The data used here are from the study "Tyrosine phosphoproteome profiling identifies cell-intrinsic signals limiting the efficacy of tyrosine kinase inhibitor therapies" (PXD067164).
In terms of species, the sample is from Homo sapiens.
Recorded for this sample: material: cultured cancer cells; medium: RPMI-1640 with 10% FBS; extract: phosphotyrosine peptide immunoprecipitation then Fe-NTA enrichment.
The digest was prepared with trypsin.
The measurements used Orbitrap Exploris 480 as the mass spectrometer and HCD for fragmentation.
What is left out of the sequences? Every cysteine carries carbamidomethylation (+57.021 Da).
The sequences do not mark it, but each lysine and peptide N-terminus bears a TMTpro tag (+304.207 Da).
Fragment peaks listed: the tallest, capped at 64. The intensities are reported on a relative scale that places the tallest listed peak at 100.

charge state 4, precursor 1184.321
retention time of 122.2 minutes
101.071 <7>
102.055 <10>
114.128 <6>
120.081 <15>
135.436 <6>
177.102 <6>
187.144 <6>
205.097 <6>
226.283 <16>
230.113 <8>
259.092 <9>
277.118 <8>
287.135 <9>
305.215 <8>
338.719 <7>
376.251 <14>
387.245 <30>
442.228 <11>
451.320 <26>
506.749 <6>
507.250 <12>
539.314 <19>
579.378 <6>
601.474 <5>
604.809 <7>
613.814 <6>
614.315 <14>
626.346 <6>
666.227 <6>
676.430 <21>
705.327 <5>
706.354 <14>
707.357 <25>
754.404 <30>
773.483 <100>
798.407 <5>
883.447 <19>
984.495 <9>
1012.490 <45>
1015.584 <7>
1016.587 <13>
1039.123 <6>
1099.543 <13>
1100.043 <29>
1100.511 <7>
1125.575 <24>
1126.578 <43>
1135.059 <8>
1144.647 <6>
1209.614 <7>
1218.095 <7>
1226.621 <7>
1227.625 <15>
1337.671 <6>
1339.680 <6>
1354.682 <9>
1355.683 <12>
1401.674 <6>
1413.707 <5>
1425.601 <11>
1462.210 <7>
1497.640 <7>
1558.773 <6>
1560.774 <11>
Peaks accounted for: 451.320 (y1), 579.378 (y2), 676.430 (y3), 338.719 (y3(2+)), 773.483 (y4), 387.245 (y4(2+)), 1015.584 (y6), 376.251 (b1), 539.314 (b2), 626.346 (b3), 754.404 (b4), 883.447 (b5), 1012.490 (b6), 1125.575 (b7), 1226.621 (b8), 1354.682 (b9), 1558.773 (b11), 984.495 (a6), 177.102 (int(GF-CO)), 205.097 (int(GF)), 230.113 (int(TQ)), 259.092 (int(EE)), 277.118 (int(FE)), 287.135 (int(TQG)), 666.227 (int(PY[+79.9663]STH)), 101.071 (imm. Q), 102.055 (imm. E), 120.081 (imm. F), 305.215 (intact tag), 1355.683 (b9 isotope)
Rank 1: AYSQEEITQGFEETGDTLYAPY[+79.9663]STHFQLQNQPPQK (confidence 40%); AYSQEEITQGFEETGDTLY[+79.9663]APYSTHFQLQNQPPQK (confidence 35%)
The fragments leave the site open.
Measured neutral mass: 4733.255 Da